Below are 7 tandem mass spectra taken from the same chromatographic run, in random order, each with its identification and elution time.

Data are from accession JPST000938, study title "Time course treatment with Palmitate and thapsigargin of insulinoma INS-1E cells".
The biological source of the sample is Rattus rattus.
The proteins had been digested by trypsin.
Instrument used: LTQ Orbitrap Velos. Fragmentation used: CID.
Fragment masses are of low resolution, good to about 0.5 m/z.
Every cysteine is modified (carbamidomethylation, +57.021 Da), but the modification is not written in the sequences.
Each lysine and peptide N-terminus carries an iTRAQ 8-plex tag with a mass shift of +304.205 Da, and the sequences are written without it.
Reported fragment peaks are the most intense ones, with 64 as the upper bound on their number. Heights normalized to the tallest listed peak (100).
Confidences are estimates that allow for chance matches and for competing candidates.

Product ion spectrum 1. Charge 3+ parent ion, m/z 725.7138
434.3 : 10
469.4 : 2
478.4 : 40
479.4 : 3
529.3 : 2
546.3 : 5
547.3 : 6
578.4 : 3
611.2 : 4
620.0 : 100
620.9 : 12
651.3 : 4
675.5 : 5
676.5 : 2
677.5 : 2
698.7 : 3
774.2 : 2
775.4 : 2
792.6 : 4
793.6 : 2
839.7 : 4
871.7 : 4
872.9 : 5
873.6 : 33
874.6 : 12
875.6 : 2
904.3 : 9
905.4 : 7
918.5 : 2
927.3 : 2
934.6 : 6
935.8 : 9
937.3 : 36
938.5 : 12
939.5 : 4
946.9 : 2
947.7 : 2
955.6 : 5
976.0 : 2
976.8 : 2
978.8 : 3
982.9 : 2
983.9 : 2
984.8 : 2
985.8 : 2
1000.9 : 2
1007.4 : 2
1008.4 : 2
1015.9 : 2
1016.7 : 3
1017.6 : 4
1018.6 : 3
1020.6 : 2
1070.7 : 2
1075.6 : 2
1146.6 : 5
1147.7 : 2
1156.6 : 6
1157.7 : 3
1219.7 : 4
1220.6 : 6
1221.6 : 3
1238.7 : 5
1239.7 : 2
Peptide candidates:
#1 ELQM(ox)DPADYGKQR	0.99
Peak assignments:
434.3 : 10 "b1"
469.4 : 2 "n/a"
478.4 : 40 "y5²⁺"
479.4 : 3 "n/a"
529.3 : 2 "n/a"
546.3 : 5 "n/a"
547.3 : 6 "b2"
578.4 : 3 "n/a"
611.2 : 4 "n/a"
620.0 : 100 "y8²⁺"
620.9 : 12 "n/a"
651.3 : 4 "n/a"
675.5 : 5 "b3"
676.5 : 2 "b3 isotope"
677.5 : 2 "y9²⁺"
698.7 : 3 "n/a"
774.2 : 2 "n/a"
775.4 : 2 "n/a"
792.6 : 4 "y4"
793.6 : 2 "y4 isotope"
839.7 : 4 "n/a"
871.7 : 4 "y12²⁺"
872.9 : 5 "n/a"
873.6 : 33 "n/a"
874.6 : 12 "n/a"
875.6 : 2 "n/a"
904.3 : 9 "n/a"
905.4 : 7 "n/a"
918.5 : 2 "n/a"
927.3 : 2 "n/a"
934.6 : 6 "n/a"
935.8 : 9 "n/a"
937.3 : 36 "b11²⁺"
938.5 : 12 "n/a"
939.5 : 4 "n/a"
946.9 : 2 "n/a"
947.7 : 2 "n/a"
955.6 : 5 "y5"
976.0 : 2 "n/a"
976.8 : 2 "n/a"
978.8 : 3 "n/a"
982.9 : 2 "n/a"
983.9 : 2 "n/a"
984.8 : 2 "n/a"
985.8 : 2 "n/a"
1000.9 : 2 "n/a"
1007.4 : 2 "n/a"
1008.4 : 2 "n/a"
1015.9 : 2 "n/a"
1016.7 : 3 "n/a"
1017.6 : 4 "n/a"
1018.6 : 3 "n/a"
1020.6 : 2 "n/a"
1070.7 : 2 "y6"
1075.6 : 2 "n/a"
1146.6 : 5 "n/a"
1147.7 : 2 "n/a"
1156.6 : 6 "n/a"
1157.7 : 3 "n/a"
1219.7 : 4 "n/a"
1220.6 : 6 "b8"
1221.6 : 3 "b8 isotope"
1238.7 : 5 "y8"
1239.7 : 2 "y8 isotope"
RT (min): 34.0

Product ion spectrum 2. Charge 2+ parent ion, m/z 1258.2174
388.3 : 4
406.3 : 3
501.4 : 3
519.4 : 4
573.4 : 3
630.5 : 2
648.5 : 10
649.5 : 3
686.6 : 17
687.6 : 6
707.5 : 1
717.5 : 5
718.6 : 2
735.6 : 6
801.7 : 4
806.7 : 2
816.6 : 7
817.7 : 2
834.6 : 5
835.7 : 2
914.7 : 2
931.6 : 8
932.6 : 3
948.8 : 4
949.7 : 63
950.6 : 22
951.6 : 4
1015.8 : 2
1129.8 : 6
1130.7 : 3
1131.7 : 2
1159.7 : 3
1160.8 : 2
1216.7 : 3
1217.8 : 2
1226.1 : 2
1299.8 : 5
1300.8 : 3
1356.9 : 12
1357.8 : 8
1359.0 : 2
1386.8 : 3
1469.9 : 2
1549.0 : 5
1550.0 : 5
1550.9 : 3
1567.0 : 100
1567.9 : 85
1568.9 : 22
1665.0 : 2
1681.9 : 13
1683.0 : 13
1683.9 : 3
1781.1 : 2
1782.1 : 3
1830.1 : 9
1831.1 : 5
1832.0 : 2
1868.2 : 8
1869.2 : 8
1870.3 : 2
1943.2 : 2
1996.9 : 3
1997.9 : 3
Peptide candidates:
#1 TLESVDPLGGLNTIDILTAIR	0.99
Peak assignments:
388.3 : 4 "n/a"
406.3 : 3 "b1"
501.4 : 3 "b2-H2O"
519.4 : 4 "b2"
573.4 : 3 "y5"
630.5 : 2 "b3-H2O"
648.5 : 10 "b3"
649.5 : 3 "b3 isotope"
686.6 : 17 "y6"
687.6 : 6 "y6 isotope"
707.5 : 1 "a4"
717.5 : 5 "b4-H2O"
718.6 : 2 "n/a"
735.6 : 6 "b4"
801.7 : 4 "y7"
806.7 : 2 "a5"
816.6 : 7 "b5-H2O"
817.7 : 2 "b5-H2O isotope"
834.6 : 5 "b5"
835.7 : 2 "b5 isotope"
914.7 : 2 "y8"
931.6 : 8 "b6-H2O"
932.6 : 3 "n/a"
948.8 : 4 "n/a"
949.7 : 63 "b6"
950.6 : 22 "b6 isotope"
951.6 : 4 "n/a"
1015.8 : 2 "y9"
1129.8 : 6 "y10"
1130.7 : 3 "y10 isotope"
1131.7 : 2 "n/a"
1159.7 : 3 "b8"
1160.8 : 2 "b8 isotope"
1216.7 : 3 "b9"
1217.8 : 2 "b9 isotope"
1226.1 : 2 "n/a"
1299.8 : 5 "y12"
1300.8 : 3 "y12 isotope"
1356.9 : 12 "y13"
1357.8 : 8 "y13 isotope"
1359.0 : 2 "n/a"
1386.8 : 3 "b11"
1469.9 : 2 "n/a"
1549.0 : 5 "y15-H2O"
1550.0 : 5 "y15-NH3"
1550.9 : 3 "y15-NH3 isotope"
1567.0 : 100 "y15"
1567.9 : 85 "y15 isotope"
1568.9 : 22 "n/a"
1665.0 : 2 "y16-NH3"
1681.9 : 13 "y16"
1683.0 : 13 "y16 isotope"
1683.9 : 3 "n/a"
1781.1 : 2 "y17"
1782.1 : 3 "y17 isotope"
1830.1 : 9 "b15"
1831.1 : 5 "b15 isotope"
1832.0 : 2 "n/a"
1868.2 : 8 "y18"
1869.2 : 8 "y18 isotope"
1870.3 : 2 "n/a"
1943.2 : 2 "b16"
1996.9 : 3 "n/a"
1997.9 : 3 "n/a"
RT (min): 69.3

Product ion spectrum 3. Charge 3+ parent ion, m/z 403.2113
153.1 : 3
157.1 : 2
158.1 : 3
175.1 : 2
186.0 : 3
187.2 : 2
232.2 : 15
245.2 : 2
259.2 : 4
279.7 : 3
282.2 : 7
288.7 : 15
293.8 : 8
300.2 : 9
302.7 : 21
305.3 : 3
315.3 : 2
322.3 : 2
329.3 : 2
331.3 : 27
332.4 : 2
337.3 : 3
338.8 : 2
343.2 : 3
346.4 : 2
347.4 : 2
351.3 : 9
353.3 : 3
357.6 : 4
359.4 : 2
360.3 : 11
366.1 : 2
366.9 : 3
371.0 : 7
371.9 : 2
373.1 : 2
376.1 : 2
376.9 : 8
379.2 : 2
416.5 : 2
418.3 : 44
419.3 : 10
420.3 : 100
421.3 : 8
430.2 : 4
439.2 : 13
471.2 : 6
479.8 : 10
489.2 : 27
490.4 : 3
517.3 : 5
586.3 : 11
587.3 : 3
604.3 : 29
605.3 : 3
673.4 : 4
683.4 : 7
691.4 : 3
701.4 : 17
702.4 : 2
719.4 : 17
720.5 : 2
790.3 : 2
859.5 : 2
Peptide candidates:
#1 DPSDASVGR	0.99
Peak assignments:
153.1 : 3 "n/a"
157.1 : 2 "n/a"
158.1 : 3 "y1-NH3"
175.1 : 2 "n/a"
186.0 : 3 "n/a"
187.2 : 2 "n/a"
232.2 : 15 "y2"
245.2 : 2 "y5²⁺"
259.2 : 4 "n/a"
279.7 : 3 "n/a"
282.2 : 7 "n/a"
288.7 : 15 "n/a"
293.8 : 8 "n/a"
300.2 : 9 "n/a"
302.7 : 21 "y6²⁺"
305.3 : 3 "n/a"
315.3 : 2 "n/a"
322.3 : 2 "n/a"
329.3 : 2 "n/a"
331.3 : 27 "y3"
332.4 : 2 "n/a"
337.3 : 3 "n/a"
338.8 : 2 "n/a"
343.2 : 3 "n/a"
346.4 : 2 "y7²⁺"
347.4 : 2 "n/a"
351.3 : 9 "b4-H2O²⁺"
353.3 : 3 "n/a"
357.6 : 4 "n/a"
359.4 : 2 "n/a"
360.3 : 11 "b4²⁺"
366.1 : 2 "n/a"
366.9 : 3 "n/a"
371.0 : 7 "n/a"
371.9 : 2 "n/a"
373.1 : 2 "n/a"
376.1 : 2 "n/a"
376.9 : 8 "n/a"
379.2 : 2 "n/a"
416.5 : 2 "n/a"
418.3 : 44 "y4"
419.3 : 10 "y4 isotope"
420.3 : 100 "b1"
421.3 : 8 "b1 isotope"
430.2 : 4 "b6-H2O²⁺"
439.2 : 13 "b6²⁺"
471.2 : 6 "n/a"
479.8 : 10 "b7-H2O²⁺"
489.2 : 27 "n/a"
490.4 : 3 "n/a"
517.3 : 5 "b2"
586.3 : 11 "y6-H2O or b3-H2O"
587.3 : 3 "n/a"
604.3 : 29 "y6 or b3"
605.3 : 3 "n/a"
673.4 : 4 "n/a"
683.4 : 7 "n/a"
691.4 : 3 "y7"
701.4 : 17 "b4-H2O"
702.4 : 2 "b4-H2O isotope"
719.4 : 17 "b4"
720.5 : 2 "b4 isotope"
790.3 : 2 "n/a"
859.5 : 2 "n/a"
RT (min): 12.5

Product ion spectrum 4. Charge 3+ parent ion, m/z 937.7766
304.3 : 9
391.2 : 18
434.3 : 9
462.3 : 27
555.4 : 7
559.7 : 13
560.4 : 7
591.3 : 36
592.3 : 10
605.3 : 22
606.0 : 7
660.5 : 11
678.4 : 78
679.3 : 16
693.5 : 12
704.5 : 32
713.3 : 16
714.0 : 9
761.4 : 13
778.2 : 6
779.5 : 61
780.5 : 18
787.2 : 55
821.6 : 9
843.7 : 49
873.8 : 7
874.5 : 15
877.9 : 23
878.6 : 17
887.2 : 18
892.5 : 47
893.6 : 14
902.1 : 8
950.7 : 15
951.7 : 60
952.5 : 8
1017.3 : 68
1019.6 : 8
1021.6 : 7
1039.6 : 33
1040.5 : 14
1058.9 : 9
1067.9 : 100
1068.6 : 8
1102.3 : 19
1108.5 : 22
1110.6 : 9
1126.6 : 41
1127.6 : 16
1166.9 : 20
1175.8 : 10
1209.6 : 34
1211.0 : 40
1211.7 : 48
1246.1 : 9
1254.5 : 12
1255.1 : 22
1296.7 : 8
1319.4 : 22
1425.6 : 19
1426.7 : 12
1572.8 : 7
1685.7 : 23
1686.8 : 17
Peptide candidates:
#1 ECVQECVSEFISFITSEASER	0.99
Peak assignments:
304.3 : 9 "y2"
391.2 : 18 "y3"
434.3 : 9 "b1"
462.3 : 27 "y4"
555.4 : 7 "n/a"
559.7 : 13 "n/a"
560.4 : 7 "n/a"
591.3 : 36 "y5"
592.3 : 10 "y5 isotope"
605.3 : 22 "b7²⁺"
606.0 : 7 "n/a"
660.5 : 11 "y6-H2O"
678.4 : 78 "y6"
679.3 : 16 "y6 isotope"
693.5 : 12 "b3"
704.5 : 32 "n/a"
713.3 : 16 "n/a"
714.0 : 9 "n/a"
761.4 : 13 "y7-H2O"
778.2 : 6 "b10-H2O²⁺"
779.5 : 61 "y7"
780.5 : 18 "y7 isotope"
787.2 : 55 "b10²⁺"
821.6 : 9 "b4"
843.7 : 49 "b11²⁺"
873.8 : 7 "n/a"
874.5 : 15 "y8-H2O"
877.9 : 23 "n/a"
878.6 : 17 "n/a"
887.2 : 18 "b12²⁺"
892.5 : 47 "y8"
893.6 : 14 "y8 isotope"
902.1 : 8 "n/a"
950.7 : 15 "n/a"
951.7 : 60 "b13-H2O²⁺"
952.5 : 8 "n/a"
1017.3 : 68 "b14²⁺"
1019.6 : 8 "n/a"
1021.6 : 7 "y9-H2O"
1039.6 : 33 "y9"
1040.5 : 14 "y9 isotope"
1058.9 : 9 "n/a"
1067.9 : 100 "b15²⁺"
1068.6 : 8 "n/a"
1102.3 : 19 "b16-H2O²⁺"
1108.5 : 22 "n/a"
1110.6 : 9 "b6"
1126.6 : 41 "y10"
1127.6 : 16 "y10 isotope"
1166.9 : 20 "b17-H2O²⁺"
1175.8 : 10 "b17²⁺"
1209.6 : 34 "b7"
1211.0 : 40 "b18²⁺"
1211.7 : 48 "n/a"
1246.1 : 9 "n/a"
1254.5 : 12 "b19²⁺"
1255.1 : 22 "n/a"
1296.7 : 8 "b8"
1319.4 : 22 "b20²⁺"
1425.6 : 19 "b9"
1426.7 : 12 "b9 isotope"
1572.8 : 7 "b10"
1685.7 : 23 "b11"
1686.8 : 17 "b11 isotope"
RT (min): 74.9

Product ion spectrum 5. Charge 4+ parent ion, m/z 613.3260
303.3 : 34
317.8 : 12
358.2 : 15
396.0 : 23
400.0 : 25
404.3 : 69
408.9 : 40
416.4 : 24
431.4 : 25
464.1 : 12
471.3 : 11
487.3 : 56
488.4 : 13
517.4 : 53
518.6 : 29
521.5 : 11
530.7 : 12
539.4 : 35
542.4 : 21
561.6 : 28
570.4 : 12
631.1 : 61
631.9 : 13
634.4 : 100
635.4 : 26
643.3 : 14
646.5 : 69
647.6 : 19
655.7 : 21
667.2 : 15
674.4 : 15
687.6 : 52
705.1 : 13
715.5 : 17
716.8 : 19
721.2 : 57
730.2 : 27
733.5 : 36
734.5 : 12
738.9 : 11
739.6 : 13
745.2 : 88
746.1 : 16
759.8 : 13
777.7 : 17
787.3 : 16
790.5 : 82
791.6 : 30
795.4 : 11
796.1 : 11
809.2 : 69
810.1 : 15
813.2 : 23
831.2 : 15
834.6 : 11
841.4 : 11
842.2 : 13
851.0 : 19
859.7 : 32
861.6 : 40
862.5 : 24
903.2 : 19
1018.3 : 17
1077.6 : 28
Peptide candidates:
#1 VIESTQDLGNDLAGVM(ox)ALQR	0.99
Peak assignments:
303.3 : 34 "y2"
317.8 : 12 "y5²⁺"
358.2 : 15 "n/a"
396.0 : 23 "y7²⁺"
400.0 : 25 "n/a"
404.3 : 69 "b1"
408.9 : 40 "n/a"
416.4 : 24 "y3"
431.4 : 25 "y8²⁺"
464.1 : 12 "n/a"
471.3 : 11 "n/a"
487.3 : 56 "y4"
488.4 : 13 "y4 isotope"
517.4 : 53 "b2"
518.6 : 29 "n/a"
521.5 : 11 "n/a"
530.7 : 12 "n/a"
539.4 : 35 "n/a"
542.4 : 21 "n/a"
561.6 : 28 "n/a"
570.4 : 12 "n/a"
631.1 : 61 "y12²⁺"
631.9 : 13 "n/a"
634.4 : 100 "y5"
635.4 : 26 "y5 isotope"
643.3 : 14 "n/a"
646.5 : 69 "b3"
647.6 : 19 "b3 isotope"
655.7 : 21 "n/a"
667.2 : 15 "n/a"
674.4 : 15 "n/a"
687.6 : 52 "y13²⁺"
705.1 : 13 "n/a"
715.5 : 17 "b4-H2O or y6-H2O"
716.8 : 19 "n/a"
721.2 : 57 "n/a"
730.2 : 27 "n/a"
733.5 : 36 "y6 or b4"
734.5 : 12 "n/a"
738.9 : 11 "b11²⁺"
739.6 : 13 "n/a"
745.2 : 88 "y14²⁺"
746.1 : 16 "n/a"
759.8 : 13 "n/a"
777.7 : 17 "n/a"
787.3 : 16 "n/a"
790.5 : 82 "y7"
791.6 : 30 "y7 isotope"
795.4 : 11 "b12²⁺"
796.1 : 11 "n/a"
809.2 : 69 "y15²⁺"
810.1 : 15 "n/a"
813.2 : 23 "n/a"
831.2 : 15 "b13²⁺"
834.6 : 11 "b5"
841.4 : 11 "n/a"
842.2 : 13 "n/a"
851.0 : 19 "n/a"
859.7 : 32 "b14²⁺ or y16²⁺"
861.6 : 40 "y8"
862.5 : 24 "y8 isotope"
903.2 : 19 "y17²⁺"
1018.3 : 17 "b17²⁺"
1077.6 : 28 "b7"
RT (min): 57.5

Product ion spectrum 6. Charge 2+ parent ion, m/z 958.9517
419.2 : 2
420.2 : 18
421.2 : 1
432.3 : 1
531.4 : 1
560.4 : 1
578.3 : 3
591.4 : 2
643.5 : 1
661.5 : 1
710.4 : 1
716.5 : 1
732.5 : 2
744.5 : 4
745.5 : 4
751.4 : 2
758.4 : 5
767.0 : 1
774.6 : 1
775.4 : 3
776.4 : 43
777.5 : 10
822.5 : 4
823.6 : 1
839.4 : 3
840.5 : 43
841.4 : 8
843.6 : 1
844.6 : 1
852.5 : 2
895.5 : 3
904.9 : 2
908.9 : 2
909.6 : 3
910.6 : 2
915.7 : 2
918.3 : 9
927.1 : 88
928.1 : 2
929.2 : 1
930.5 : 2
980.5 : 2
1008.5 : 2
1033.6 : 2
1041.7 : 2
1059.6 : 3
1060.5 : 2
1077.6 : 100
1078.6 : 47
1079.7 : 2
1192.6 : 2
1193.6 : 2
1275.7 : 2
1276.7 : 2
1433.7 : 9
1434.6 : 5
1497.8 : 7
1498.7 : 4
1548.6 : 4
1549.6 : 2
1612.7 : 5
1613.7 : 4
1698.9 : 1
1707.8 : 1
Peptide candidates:
#1 DGTM(ox)DPAGTCTTLTR	0.99
Peak assignments:
419.2 : 2 "n/a"
420.2 : 18 "b1"
421.2 : 1 "b1 isotope"
432.3 : 1 "n/a"
531.4 : 1 "n/a"
560.4 : 1 "n/a"
578.3 : 3 "b3"
591.4 : 2 "n/a"
643.5 : 1 "n/a"
661.5 : 1 "n/a"
710.4 : 1 "n/a"
716.5 : 1 "n/a"
732.5 : 2 "n/a"
744.5 : 4 "n/a"
745.5 : 4 "n/a"
751.4 : 2 "n/a"
758.4 : 5 "n/a"
767.0 : 1 "n/a"
774.6 : 1 "n/a"
775.4 : 3 "n/a"
776.4 : 43 "n/a"
777.5 : 10 "n/a"
822.5 : 4 "b5-H2O"
823.6 : 1 "b5-H2O isotope"
839.4 : 3 "n/a"
840.5 : 43 "b5"
841.4 : 8 "b5 isotope"
843.6 : 1 "n/a"
844.6 : 1 "n/a"
852.5 : 2 "n/a"
895.5 : 3 "n/a"
904.9 : 2 "n/a"
908.9 : 2 "n/a"
909.6 : 3 "n/a"
910.6 : 2 "n/a"
915.7 : 2 "n/a"
918.3 : 9 "n/a"
927.1 : 88 "n/a"
928.1 : 2 "n/a"
929.2 : 1 "n/a"
930.5 : 2 "n/a"
980.5 : 2 "n/a"
1008.5 : 2 "b7"
1033.6 : 2 "n/a"
1041.7 : 2 "n/a"
1059.6 : 3 "y10-H2O"
1060.5 : 2 "n/a"
1077.6 : 100 "y10"
1078.6 : 47 "y10 isotope"
1079.7 : 2 "n/a"
1192.6 : 2 "n/a"
1193.6 : 2 "n/a"
1275.7 : 2 "n/a"
1276.7 : 2 "n/a"
1433.7 : 9 "n/a"
1434.6 : 5 "n/a"
1497.8 : 7 "y14"
1498.7 : 4 "y14 isotope"
1548.6 : 4 "n/a"
1549.6 : 2 "n/a"
1612.7 : 5 "n/a"
1613.7 : 4 "n/a"
1698.9 : 1 "n/a"
1707.8 : 1 "n/a"
RT (min): 26.1

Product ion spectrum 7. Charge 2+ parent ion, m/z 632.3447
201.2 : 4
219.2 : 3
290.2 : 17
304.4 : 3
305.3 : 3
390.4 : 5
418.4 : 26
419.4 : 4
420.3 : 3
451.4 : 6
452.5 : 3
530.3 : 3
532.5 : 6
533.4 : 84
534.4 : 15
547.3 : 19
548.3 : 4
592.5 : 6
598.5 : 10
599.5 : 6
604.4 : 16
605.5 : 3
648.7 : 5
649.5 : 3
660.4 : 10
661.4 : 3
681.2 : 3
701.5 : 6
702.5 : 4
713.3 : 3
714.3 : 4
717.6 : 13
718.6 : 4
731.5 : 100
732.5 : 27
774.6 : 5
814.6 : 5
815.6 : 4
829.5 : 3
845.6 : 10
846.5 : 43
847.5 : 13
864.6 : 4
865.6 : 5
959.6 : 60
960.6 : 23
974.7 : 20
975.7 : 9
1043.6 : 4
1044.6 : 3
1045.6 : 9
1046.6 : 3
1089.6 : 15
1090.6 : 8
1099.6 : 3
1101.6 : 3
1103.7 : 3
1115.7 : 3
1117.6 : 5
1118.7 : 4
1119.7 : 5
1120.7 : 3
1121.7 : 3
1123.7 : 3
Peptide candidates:
#1 LDALGAEDR	0.99
Peak assignments:
201.2 : 4 "n/a"
219.2 : 3 "n/a"
290.2 : 17 "y2"
304.4 : 3 "n/a"
305.3 : 3 "n/a"
390.4 : 5 "a1"
418.4 : 26 "b1"
419.4 : 4 "n/a"
420.3 : 3 "n/a"
451.4 : 6 "n/a"
452.5 : 3 "n/a"
530.3 : 3 "y5-NH3"
532.5 : 6 "n/a"
533.4 : 84 "b2"
534.4 : 15 "b2 isotope"
547.3 : 19 "y5"
548.3 : 4 "y5 isotope"
592.5 : 6 "n/a"
598.5 : 10 "n/a"
599.5 : 6 "n/a"
604.4 : 16 "b3"
605.5 : 3 "b3 isotope"
648.7 : 5 "n/a"
649.5 : 3 "n/a"
660.4 : 10 "y6"
661.4 : 3 "y6 isotope"
681.2 : 3 "n/a"
701.5 : 6 "n/a"
702.5 : 4 "n/a"
713.3 : 3 "y7-H2O"
714.3 : 4 "n/a"
717.6 : 13 "b4"
718.6 : 4 "b4 isotope"
731.5 : 100 "y7"
732.5 : 27 "y7 isotope"
774.6 : 5 "b5"
814.6 : 5 "n/a"
815.6 : 4 "n/a"
829.5 : 3 "y8-NH3"
845.6 : 10 "b6"
846.5 : 43 "y8"
847.5 : 13 "y8 isotope"
864.6 : 4 "n/a"
865.6 : 5 "n/a"
959.6 : 60 "n/a"
960.6 : 23 "n/a"
974.7 : 20 "b7"
975.7 : 9 "b7 isotope"
1043.6 : 4 "n/a"
1044.6 : 3 "n/a"
1045.6 : 9 "n/a"
1046.6 : 3 "n/a"
1089.6 : 15 "b8"
1090.6 : 8 "b8 isotope"
1099.6 : 3 "n/a"
1101.6 : 3 "n/a"
1103.7 : 3 "n/a"
1115.7 : 3 "n/a"
1117.6 : 5 "n/a"
1118.7 : 4 "n/a"
1119.7 : 5 "n/a"
1120.7 : 3 "n/a"
1121.7 : 3 "n/a"
1123.7 : 3 "n/a"
RT (min): 43.5